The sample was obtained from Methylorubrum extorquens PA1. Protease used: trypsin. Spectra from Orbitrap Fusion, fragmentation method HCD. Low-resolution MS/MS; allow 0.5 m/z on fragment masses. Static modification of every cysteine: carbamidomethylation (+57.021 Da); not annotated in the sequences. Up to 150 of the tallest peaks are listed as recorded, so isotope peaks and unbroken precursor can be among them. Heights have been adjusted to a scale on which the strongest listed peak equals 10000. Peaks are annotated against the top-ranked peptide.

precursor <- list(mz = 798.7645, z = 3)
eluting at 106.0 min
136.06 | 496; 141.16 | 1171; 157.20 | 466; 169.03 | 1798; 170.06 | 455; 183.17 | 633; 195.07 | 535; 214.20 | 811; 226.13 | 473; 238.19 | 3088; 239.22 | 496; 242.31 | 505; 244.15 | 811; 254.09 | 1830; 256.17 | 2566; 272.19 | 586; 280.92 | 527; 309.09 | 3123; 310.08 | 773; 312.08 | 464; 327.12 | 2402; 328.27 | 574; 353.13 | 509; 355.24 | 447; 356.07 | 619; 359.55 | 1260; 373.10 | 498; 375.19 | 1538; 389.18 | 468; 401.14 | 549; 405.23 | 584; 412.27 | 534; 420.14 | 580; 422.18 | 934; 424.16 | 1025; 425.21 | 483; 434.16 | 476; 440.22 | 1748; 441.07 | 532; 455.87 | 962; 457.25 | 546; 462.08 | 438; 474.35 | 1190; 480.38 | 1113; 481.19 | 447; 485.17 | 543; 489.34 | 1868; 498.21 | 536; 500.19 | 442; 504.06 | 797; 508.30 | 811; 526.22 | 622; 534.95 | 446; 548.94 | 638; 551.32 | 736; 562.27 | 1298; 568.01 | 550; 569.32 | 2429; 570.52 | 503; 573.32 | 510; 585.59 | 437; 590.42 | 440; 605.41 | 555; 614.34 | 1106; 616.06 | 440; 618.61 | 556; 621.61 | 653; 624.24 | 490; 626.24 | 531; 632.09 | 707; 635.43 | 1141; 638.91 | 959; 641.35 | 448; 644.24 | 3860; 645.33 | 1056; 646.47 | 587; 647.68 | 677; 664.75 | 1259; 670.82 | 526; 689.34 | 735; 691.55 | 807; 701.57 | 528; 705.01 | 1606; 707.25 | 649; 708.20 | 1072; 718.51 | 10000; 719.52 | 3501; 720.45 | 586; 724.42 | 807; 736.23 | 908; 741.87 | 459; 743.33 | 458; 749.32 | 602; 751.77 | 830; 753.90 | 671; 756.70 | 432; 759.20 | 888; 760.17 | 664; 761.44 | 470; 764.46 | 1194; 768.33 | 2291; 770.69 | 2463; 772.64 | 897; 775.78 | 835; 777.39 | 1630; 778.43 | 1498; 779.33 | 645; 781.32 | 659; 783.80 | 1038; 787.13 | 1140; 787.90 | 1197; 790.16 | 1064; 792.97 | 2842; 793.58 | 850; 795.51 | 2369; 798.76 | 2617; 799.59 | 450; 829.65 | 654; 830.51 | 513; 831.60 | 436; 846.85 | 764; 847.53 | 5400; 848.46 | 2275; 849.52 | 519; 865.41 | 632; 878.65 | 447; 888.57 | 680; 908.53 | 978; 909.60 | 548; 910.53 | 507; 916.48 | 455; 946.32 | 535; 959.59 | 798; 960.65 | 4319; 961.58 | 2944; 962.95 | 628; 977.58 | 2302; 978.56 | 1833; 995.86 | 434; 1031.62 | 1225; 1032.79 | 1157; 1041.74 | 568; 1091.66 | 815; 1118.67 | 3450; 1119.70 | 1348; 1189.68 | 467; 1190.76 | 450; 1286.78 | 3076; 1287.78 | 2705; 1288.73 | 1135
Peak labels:
* 375.19 = y3 +SIR
* 718.51 = y6 +PFV
* 847.53 = y7 +E
* 960.65 = y8 +I
* 1031.62 = y9 +A
* 1118.67 = y10 +S
* 1189.68 = y11 +A
* 1286.78 = y12 +P
* 644.24 = y12++
* 242.31 = b2 +QL
* 724.42 = b6
* 795.51 = b7 +A
* 908.53 = b8 +L
* 638.91 = b12++
* 157.20 = y1-H2O
* 355.24 = b3-H2O
* 777.39 = b7-H2O
* 977.58 = b9-H2O
* 214.20 = a2
* 474.35 = y4 or b4
* 792.97 = precursor-H2O+++
* 136.06 = Y immonium
* 719.52 = y6 13C
* 848.46 = y7 13C
* 909.60 = b8 13C
* 961.58 = y8 13C
* 1119.70 = y10 13C
* 1287.78 = y12 13C
Possible sequences:
* QLMTSYALSIPASAIEPFVSIR (confidence 99%)
Molecular formula: C109H176N26O32S
Calculated monoisotopic mass: 2393.2665 Da
Error: +2.2 ppm
Bond coverage: 12 of 21
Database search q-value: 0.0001
Neutral mass: 2393.272 Da
Order not shown by the fragments: Q1-L2, M3-Y6, S9-I10, P17-V19, S20-R22